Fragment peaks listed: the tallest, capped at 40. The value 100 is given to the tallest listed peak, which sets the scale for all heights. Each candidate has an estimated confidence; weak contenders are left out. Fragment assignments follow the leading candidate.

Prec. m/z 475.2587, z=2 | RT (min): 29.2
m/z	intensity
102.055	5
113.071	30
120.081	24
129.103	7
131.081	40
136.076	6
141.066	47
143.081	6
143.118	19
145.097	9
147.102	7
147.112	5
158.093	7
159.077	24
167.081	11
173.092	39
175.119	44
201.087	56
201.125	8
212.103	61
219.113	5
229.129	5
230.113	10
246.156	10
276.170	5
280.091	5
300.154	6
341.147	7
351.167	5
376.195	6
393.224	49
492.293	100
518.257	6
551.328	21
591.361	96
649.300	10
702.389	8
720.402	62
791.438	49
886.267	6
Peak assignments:
m/z 492.293: y4
m/z 591.361: y5
m/z 720.402: y6
m/z 212.103: b3-H2O
m/z 201.087: AE internal
m/z 393.224: y3
m/z 791.438: y7
m/z 141.066: b2-H2O
m/z 175.119: y1
m/z 131.081: a2
m/z 173.092: TA internal
m/z 120.081: F immonium
m/z 159.077: b2
m/z 230.113: b3
m/z 246.156: y2
m/z 145.097: TA-CO internal
m/z 702.389: y6-H2O
m/z 158.093: y1-NH3
m/z 341.147: b4-H2O
m/z 376.195: y3-NH3
m/z 300.154: AEV internal
m/z 102.055: E immonium
m/z 229.129: y2-NH3
m/z 219.113: FA internal
Ranked matches:
* GTAEVVFAR - confident, 99%
Elemental formula: C42H68N12O13
Theoretical neutral mass: 948.5029 Da
Error: -0.0 ppm
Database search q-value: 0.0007
Order not shown by the fragments: G1-T2

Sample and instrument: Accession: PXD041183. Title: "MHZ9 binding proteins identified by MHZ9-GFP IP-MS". Sample from Oryza sativa. Conditions of this sample: material: etiolated seedlings; treatment: ethylene; dose: 10 μL/L; time: 8 h ethylene, 2-day-old seedlings; extract: GFP-Trap immunoprecipitation. Enzyme used for proteolysis: trypsin. The spectra were recorded on Q Exactive.